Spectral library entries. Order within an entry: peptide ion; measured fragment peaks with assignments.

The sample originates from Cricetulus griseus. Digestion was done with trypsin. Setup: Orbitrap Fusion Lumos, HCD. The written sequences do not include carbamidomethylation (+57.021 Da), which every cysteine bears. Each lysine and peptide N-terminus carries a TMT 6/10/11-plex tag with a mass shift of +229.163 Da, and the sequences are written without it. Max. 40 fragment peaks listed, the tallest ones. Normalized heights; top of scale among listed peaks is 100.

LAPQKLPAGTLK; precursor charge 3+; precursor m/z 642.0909
173.150 7
178.262 44
230.170 95 whole tag
248.181 33
315.260 25 a(1)
343.255 40 b(1)
376.277 34 y(1)
386.297 12 a(2)
414.291 53 b(2)
473.328 13
484.837 19
489.360 10 y(2)
498.834 53 b(5)²⁺
541.379 30
555.377 41 b(6)²⁺
583.376 9 internal-PQK
647.429 19 y(4)
654.414 8 internal-APQK
656.429 7
667.932 6 b(9)²⁺
696.460 14 internal-PQKL
718.463 15 y(5)
755.990 45 y(10)²⁺
767.499 10
791.508 25 y(11)²⁺
815.519 100 y(6)
842.543 6
848.050 9
883.569 12
884.071 26
885.073 28
885.573 40
928.603 13 y(7)
955.629 7
996.661 9 b(5)
1353.853 6
1356.855 8
1610.010 10
1614.026 8
1616.019 11
Probability correct: 0.99

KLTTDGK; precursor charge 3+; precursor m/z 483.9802
155.126 5
173.150 7
175.119 8
178.257 6
178.264 13
186.153 6
188.160 7
230.170 100 whole tag
248.181 35
280.221 22
294.218 14 b(1)²⁺
336.763 7
350.760 5 b(2)²⁺
376.276 22 y(1)
433.297 22 y(2)
451.807 32 b(4)²⁺
462.653 9
463.308 12
469.304 5
473.329 6
494.316 8
509.322 20 b(5)²⁺
546.837 9
548.325 6 y(3)
575.366 7
587.429 6 b(1)
610.884 11
639.399 5
646.404 20
646.905 39
648.407 59
649.372 7 y(4)
750.419 8 y(5)
863.507 10 y(6)
1123.668 5
1133.672 8
1135.677 17
1137.672 8
1139.692 17
1141.686 25
Probability correct: 0.99

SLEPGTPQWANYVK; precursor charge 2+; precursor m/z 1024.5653
136.076 7 immonium Y
138.055 13
173.150 9
175.119 8
178.256 7
178.263 35
188.160 7
212.103 6
226.119 15 internal-PQ
230.170 100 whole tag
248.181 40
289.207 8 a(1)
317.202 31 b(1)
376.276 45 y(1)
402.291 14 a(2)
412.197 7 internal-PQW
416.234 6
430.286 25 b(2)
475.344 17 y(2)
483.235 7 internal-PQWA
531.334 21 a(3)
559.329 55 b(3)
638.407 13 y(3)
677.330 9
713.402 9 b(5)
728.450 9
748.402 6
752.449 15 y(4)
776.398 9
786.455 17 a(6)
796.440 6 b(6)-H2O
814.450 20 b(6)
823.487 14 y(5)
889.482 7
890.484 7
1009.566 12 y(6)
1039.561 10 b(8)
1159.695 6
1234.676 23 y(8)
1489.796 13 y(11)
Probability correct: 0.99